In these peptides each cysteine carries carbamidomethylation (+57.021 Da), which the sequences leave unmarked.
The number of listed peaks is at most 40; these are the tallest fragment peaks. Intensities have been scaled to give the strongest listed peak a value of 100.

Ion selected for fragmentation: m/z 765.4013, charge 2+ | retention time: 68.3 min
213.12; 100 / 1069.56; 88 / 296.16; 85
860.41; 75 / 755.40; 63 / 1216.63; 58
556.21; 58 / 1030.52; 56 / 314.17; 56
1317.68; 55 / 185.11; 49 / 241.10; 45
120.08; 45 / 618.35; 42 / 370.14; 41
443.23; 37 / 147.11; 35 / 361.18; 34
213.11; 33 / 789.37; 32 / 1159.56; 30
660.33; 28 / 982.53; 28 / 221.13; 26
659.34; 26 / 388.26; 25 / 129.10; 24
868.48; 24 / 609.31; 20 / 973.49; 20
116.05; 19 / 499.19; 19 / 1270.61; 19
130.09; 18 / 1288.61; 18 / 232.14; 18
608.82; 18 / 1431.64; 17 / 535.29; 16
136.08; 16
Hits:
- (+42.01)-AVTFSNLHTEAGLK	0.99
Mass error: -0.3 ppm; From protein: Translation elongation factor EF1B beta/delta subunit guanine nucleotide exchange domain-containing protein (A0A3Q7JQE3); Protein's organism: Solanum lycopersicum; Order not fixed by the main ion series: A1-V2, T9-E10, A11-G12
Identified fragments: F immonium 120.08 | y1-H2O 129.10 | y1-NH3 130.09 | y1 147.11 | b2 213.12 | b3-H2O 296.16 | b3 314.17 | y4 388.26 | b4-H2O 443.23 | y10²⁺ 535.29 | y11²⁺ 608.82 | y6 618.35 | y12²⁺ 659.34 | y7 755.40 | y8 868.48 | y9 982.53 | y10 1069.56 | y11 1216.63 | b12 1270.61 | y12 1317.68

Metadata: The analysed material came from Solanum lycopersicum. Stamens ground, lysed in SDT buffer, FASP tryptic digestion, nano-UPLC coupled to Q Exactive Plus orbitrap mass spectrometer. Experimental condition: strain: Micro-Tom; material: stamens from 10 mm floral buds. Digestion protease: trypsin.